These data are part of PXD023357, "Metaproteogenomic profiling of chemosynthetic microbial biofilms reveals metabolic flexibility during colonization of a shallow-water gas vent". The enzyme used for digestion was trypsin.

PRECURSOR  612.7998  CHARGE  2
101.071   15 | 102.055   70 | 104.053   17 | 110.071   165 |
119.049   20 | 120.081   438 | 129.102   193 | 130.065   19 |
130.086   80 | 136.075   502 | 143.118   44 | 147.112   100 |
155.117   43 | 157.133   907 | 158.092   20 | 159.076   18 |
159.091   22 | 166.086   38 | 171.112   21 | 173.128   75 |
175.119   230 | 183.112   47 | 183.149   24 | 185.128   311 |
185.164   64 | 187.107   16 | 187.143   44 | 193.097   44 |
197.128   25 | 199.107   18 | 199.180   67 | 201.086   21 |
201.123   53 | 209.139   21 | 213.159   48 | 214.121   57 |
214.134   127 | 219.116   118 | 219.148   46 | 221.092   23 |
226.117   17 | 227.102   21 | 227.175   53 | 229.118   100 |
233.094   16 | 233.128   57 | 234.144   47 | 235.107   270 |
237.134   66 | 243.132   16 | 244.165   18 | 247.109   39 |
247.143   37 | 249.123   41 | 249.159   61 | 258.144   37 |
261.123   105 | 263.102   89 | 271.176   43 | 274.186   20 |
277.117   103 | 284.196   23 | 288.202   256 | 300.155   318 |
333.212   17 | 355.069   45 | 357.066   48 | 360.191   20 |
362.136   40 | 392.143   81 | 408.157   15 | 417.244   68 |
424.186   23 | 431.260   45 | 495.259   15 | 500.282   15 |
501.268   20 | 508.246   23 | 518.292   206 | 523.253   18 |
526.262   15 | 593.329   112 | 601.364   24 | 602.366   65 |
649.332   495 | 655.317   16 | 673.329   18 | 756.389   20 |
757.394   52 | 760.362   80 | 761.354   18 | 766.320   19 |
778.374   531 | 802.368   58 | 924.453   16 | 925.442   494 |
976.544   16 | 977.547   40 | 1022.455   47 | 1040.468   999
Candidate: ALDFEMTELR [high, 99%]
Mods: none; Chemical formula: C53H85N13O18S; Precursor mass error: -0.5 ppm; Matched intensity: 65%; Cleavages seen: 8 of 9; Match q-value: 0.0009
What each peak is: 175.119 -> y(1), 288.202 -> y(2), 417.244 -> y(3), 518.292 -> y(4), 649.332 -> y(5), 778.374 -> y(6), 925.442 -> y(7), 1040.468 -> y(8), 185.128 -> b(2), 300.155 -> b(3), 158.092 -> y(1)-NH3, 271.176 -> y(2)-NH3, 500.282 -> y(4)-H2O, 501.268 -> y(4)-NH3, 760.362 -> y(6)-H2O, 761.354 -> y(6)-NH3, 1022.455 -> y(8)-H2O, 157.133 -> a(2), 201.123 -> int(LD-CO), 229.118 -> int(LD), 233.094 -> int(MT), 235.107 -> int(DF-CO), 243.132 -> int(EL), 249.123 -> int(FE-CO), 263.102 -> int(DF), 277.117 -> int(FE), 362.136 -> int(EMT), 392.143 -> int(DFE), 408.157 -> int(FEM), 102.055 -> E immonium, 104.053 -> M immonium, 120.081 -> F immonium